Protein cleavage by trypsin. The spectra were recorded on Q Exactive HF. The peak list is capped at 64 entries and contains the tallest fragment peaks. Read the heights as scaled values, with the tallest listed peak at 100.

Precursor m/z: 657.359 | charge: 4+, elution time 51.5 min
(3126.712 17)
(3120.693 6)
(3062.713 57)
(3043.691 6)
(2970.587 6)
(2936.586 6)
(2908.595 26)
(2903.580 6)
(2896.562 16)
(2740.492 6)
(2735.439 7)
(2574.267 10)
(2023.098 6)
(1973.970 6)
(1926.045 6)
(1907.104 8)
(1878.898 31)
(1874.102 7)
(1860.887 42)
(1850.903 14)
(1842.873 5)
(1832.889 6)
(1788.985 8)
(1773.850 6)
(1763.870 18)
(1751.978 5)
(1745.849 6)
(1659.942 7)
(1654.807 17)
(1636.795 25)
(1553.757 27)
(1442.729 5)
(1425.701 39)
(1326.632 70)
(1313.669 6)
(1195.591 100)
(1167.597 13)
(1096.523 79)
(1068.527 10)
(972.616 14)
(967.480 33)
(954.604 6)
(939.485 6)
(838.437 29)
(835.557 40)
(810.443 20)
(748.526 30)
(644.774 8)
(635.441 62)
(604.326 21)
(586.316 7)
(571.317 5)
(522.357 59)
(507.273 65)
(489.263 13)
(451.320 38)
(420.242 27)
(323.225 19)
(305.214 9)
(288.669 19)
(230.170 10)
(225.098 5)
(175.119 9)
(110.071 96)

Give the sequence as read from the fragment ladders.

Converting the precursor at m/z 657.359 (4+) to neutral mass gives 2625.407 Da.

y series from the C-terminal end, starting value H2O + H+ (19.018):
y1 451.320: +432.302 = K(+304.21)
y2 522.357: +71.037 = A
y3 635.441: +113.084 = L/I
y4 748.526: +113.085 = L/I
y5 835.557: +87.031 = S
y6 972.616: +137.059 = H
y 1659.942: +687.326 = residues not identified by this step
y 1788.985: +129.043 = E
y 1926.045: +137.060 = H
y 2023.098: +97.053 = P
Beyond the last y ion, up to the whole peptide (MH+): 603.32 = residues not identified by this step

In the b series, reading runs from the N-terminus and begins at a proton (1.007):
b1 420.242: +419.235 = D with the terminal +304.21
b2 507.273: +87.031 = S
b3 604.326: +97.053 = P
b5 838.437: +234.111 = a gap, perhaps A + Y, or F + S, or H + P
b6 967.480: +129.043 = E
b7 1096.523: +129.043 = E
b8 1195.591: +99.068 = V
b9 1326.632: +131.041 = M
b10 1425.701: +99.069 = V
b11 1553.757: +128.056 = Q
b12 1654.807: +101.050 = T
b14 1878.898: +224.091 = a gap, perhaps H + S

matched_peptide = [TMTpro]-DSPPHEEVMVQTHSILAK[TMTpro]; calculated_mass = 2625.408 Da. Telling L from I takes more than these masses.

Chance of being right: 99%
Peak annotations: 1195.591 b8 | 110.071 imm. H | 1096.523 b7 | 1326.632 b9 | 507.273 b2 | 635.441 y3 | 522.357 y2 | 1860.887 b14-18 | 835.557 y5 | 1425.701 b10 | 451.320 y1 | 967.480 b6 | 1878.898 b14 | 748.526 y4 | 838.437 b5 | 420.242 b1 | 1553.757 b11 | 1636.795 b12-18 | 604.326 b3 | 810.443 a5 | 1654.807 b12 | 1850.903 a14 | 972.616 y6 | 1167.597 a8 | 489.263 b2-18 | 1068.527 a7 | 305.214 tag ion | 1788.985 y13 | 586.316 b3-18 | 1659.942 y12 | 1973.970 b15-18 | 2023.098 y15 | 1926.045 y14 | 1773.850 b13-18 | 939.485 a6 | 954.604 y6-18 | 225.098 int HS